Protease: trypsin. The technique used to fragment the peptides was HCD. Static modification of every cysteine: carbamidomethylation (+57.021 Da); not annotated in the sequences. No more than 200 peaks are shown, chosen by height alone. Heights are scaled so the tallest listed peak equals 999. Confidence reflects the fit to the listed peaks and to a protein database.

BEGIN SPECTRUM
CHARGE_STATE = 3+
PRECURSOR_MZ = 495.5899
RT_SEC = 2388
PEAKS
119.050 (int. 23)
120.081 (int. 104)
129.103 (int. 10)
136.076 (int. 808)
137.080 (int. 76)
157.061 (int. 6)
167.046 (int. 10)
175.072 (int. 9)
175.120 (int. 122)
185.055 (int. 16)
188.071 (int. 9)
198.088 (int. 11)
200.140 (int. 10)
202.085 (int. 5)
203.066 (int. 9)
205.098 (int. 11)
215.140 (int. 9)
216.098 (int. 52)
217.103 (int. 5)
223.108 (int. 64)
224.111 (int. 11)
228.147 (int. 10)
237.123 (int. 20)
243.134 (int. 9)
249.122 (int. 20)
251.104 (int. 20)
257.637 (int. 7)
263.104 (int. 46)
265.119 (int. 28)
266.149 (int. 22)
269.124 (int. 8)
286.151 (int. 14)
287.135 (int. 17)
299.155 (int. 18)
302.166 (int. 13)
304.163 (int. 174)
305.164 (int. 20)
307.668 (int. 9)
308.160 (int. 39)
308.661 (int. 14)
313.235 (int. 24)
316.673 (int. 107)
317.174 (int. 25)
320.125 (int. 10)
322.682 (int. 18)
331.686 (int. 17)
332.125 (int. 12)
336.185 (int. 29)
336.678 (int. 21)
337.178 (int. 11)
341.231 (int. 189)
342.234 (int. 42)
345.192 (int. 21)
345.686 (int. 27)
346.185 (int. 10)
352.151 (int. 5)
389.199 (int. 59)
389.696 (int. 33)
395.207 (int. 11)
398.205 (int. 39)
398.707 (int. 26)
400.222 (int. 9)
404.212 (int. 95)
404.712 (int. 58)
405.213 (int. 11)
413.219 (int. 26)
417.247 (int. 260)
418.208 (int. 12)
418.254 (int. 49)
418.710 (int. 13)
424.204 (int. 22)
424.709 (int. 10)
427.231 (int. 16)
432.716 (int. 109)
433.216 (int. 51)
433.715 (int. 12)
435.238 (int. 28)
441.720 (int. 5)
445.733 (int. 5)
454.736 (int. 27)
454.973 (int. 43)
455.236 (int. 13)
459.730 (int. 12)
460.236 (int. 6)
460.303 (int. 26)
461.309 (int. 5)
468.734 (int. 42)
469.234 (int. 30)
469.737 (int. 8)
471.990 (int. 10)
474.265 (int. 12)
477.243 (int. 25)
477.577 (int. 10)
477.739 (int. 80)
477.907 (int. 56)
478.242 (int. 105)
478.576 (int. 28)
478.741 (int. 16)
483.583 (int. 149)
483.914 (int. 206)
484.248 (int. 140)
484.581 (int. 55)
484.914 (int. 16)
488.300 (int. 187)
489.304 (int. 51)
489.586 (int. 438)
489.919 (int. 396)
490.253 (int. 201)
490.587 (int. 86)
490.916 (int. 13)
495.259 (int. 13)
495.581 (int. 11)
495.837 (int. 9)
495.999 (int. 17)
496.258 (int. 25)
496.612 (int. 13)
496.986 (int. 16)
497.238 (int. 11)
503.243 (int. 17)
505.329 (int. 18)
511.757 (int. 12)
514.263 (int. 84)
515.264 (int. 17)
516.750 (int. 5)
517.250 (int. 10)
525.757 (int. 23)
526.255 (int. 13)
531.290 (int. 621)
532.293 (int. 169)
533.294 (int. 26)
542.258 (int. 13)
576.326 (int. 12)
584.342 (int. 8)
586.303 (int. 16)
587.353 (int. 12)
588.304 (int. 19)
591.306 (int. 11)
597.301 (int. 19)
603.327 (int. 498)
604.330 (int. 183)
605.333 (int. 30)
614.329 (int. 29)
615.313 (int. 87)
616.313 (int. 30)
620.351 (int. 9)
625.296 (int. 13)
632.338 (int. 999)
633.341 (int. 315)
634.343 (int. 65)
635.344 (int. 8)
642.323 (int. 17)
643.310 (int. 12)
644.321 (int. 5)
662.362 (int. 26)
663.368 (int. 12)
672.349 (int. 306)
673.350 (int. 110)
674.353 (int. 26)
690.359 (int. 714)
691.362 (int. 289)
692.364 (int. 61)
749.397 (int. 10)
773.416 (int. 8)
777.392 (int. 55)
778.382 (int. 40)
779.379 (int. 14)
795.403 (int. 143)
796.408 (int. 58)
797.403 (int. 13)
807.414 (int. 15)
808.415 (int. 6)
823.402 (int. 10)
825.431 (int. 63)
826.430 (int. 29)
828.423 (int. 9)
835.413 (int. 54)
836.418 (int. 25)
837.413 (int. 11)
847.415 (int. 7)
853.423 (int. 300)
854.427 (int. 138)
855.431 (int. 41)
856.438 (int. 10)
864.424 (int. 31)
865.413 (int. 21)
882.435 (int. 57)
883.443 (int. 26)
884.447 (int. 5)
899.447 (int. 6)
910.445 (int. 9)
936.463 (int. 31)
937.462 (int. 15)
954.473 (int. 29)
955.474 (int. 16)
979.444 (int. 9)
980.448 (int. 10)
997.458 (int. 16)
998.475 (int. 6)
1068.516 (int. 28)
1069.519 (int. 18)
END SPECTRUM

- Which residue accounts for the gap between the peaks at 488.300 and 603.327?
  Here the gap is 115.027, a match for aspartate (D) with its residue mass of 115.027.

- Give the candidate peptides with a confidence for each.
  1. RALFDSYTNLER [99%]

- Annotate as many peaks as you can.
  120.081 imm. F, 136.076 imm. Y, 137.080 imm. Y 13C, 175.072 int DS-CO, 175.120 y1+, 185.055 int DS-H2O, 198.088 int TN-H2O, 203.066 int DS, 215.140 int LE-CO, 216.098 int TN, 217.103 int TN 13C, 223.108 int SY-CO, 224.111 int SY-CO 13C, 228.147 b2+, 237.123 int YT-CO, 243.134 int LE, 251.104 int SY, 257.637 y4-NH3++, 263.104 int FD, 265.119 int YT, 266.149 y4++, 286.151 y2-H2O+, 287.135 y2-NH3+, 302.166 b5++, 304.163 y2+, 305.164 y2+ 13C, 307.668 y5-H2O++, 308.160 y5-NH3++, 308.661 y5-NH3++ 13C, 313.235 a3+, 316.673 y5++, 317.174 y5++ 13C, 336.678 b6-H2O++, 337.178 b6-H2O++ 13C, 341.231 b3+, 342.234 b3+ 13C, 345.686 b6++, 346.185 b6++ 13C, 352.151 int SYT, 389.199 y6-H2O++, 389.696 y6-NH3++, 398.205 y6++, 398.707 y6++ 13C, 400.222 y3-NH3+, 417.247 y3+, 418.208 b7-H2O++, 418.254 y3+ 13C, 418.710 b7-H2O++ 13C, 432.716 y7-H2O++, 433.216 y7-H2O++ 13C, 433.715 y7-H2O++ 13C2, 441.720 y7++, 460.303 a4+, 461.309 a4+ 13C, 468.734 b8-H2O++, 469.234 b8-H2O++ 13C, 469.737 b8-H2O++ 13C2, 477.739 b8++, 488.300 b4+, 489.304 b4+ 13C, 489.586 parent-H2O+++, 489.919 parent-H2O+++ 13C, 490.253 parent-H2O+++ 13C2, 490.587 parent-H2O+++ 13C3, 514.263 y4-NH3+, 515.264 y4-NH3+ 13C, 525.757 b9-H2O++, 526.255 b9-H2O++ 13C, 531.290 y4+, 532.293 y4+ 13C, 533.294 y4+ 13C2, 586.303 b5-NH3+, 591.306 b10++, 603.327 b5+, 604.330 b5+ 13C, 605.333 b5+ 13C2, 614.329 y5-H2O+, 615.313 y5-NH3+, 616.313 y5-NH3+ 13C, 632.338 y5+, 633.341 y5+ 13C, 634.343 y5+ 13C2, 635.344 y5+ 13C3, 662.362 a6+, 663.368 a6+ 13C, 672.349 b6-H2O+, 673.350 b6-H2O+ 13C, 674.353 b6-H2O+ 13C2, 690.359 b6+, 691.362 b6+ 13C, 692.364 b6+ 13C2, 777.392 y6-H2O+, 778.382 y6-NH3+, 779.379 y6-NH3+ 13C, 795.403 y6+, 796.408 y6+ 13C, 825.431 a7+, 826.430 a7+ 13C, 835.413 b7-H2O+, 836.418 b7-H2O+ 13C, 853.423 b7+, 854.427 b7+ 13C, 855.431 b7+ 13C2, 856.438 b7+ 13C3, 864.424 y7-H2O+, 865.413 y7-NH3+, 882.435 y7+, 883.443 y7+ 13C, 884.447 y7+ 13C2, 936.463 b8-H2O+, 937.462 b8-H2O+ 13C, 954.473 b8+, 955.474 b8+ 13C, 979.444 y8-H2O+, 980.448 y8-H2O+ 13C, 997.458 y8+, 1068.516 b9+, 1069.519 b9+ 13C

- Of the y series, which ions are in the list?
  y1, y2, y3, y4, y5, y6, y7 and y8.

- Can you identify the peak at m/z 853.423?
  That's b7+ at m/z 853.423, in other words the first 7 residues (RALFDSY), charge 1+.

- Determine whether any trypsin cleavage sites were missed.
  Total missed: 1 (after R1).